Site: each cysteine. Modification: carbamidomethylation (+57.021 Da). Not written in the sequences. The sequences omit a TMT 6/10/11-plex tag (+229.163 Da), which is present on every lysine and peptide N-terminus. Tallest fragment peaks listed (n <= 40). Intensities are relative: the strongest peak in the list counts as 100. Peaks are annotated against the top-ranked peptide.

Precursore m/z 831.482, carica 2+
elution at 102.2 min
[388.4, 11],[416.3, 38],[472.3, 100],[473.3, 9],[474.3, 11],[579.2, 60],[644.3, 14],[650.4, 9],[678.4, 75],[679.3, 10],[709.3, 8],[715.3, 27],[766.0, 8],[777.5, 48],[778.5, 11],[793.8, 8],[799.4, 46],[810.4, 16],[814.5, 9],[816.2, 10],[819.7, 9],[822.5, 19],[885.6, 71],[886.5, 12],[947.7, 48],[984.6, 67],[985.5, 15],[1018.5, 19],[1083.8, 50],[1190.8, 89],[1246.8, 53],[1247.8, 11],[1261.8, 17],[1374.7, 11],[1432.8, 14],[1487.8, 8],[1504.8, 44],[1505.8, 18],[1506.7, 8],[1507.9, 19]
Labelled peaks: 388.4: a1, 416.3: b1, 472.3: y4, 473.3: y4 iso1, 579.2: b2, 644.3: y6, 650.4: a3, 678.4: b3, 679.3: b3 iso1, 715.3: y7, 777.5: b4, 778.5: b4 iso1, 822.5: prec-H2O 2+, 885.6: y9, 886.5: y9 iso1, 947.7: b6, 984.6: y10, 985.5: y10 iso1, 1018.5: b7, 1083.8: y11, 1190.8: b9, 1246.8: y12, 1247.8: y12 iso1, 1261.8: b10, 1374.7: b11, 1487.8: b12
Possible peptides:
  WYVVGLAGN(+0.98)AILR, probability 0.99
Formula: C76[13C]4H125N18[15N]O19 | Cleavages seen: 10 of 12 | From protein: Neutrophil gelatinase-associated lipocalin (LCN2, P80188) | Taxon: Homo sapiens | Neutral mass: 1660.949 Da

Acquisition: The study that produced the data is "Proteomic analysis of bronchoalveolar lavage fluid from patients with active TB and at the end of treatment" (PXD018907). Species: Homo sapiens. Digestion: trypsin. The peptide ions were fragmented by CID; the mass spectrometer was Orbitrap Fusion Lumos. Expect fragment mass errors of up to 0.5 m/z.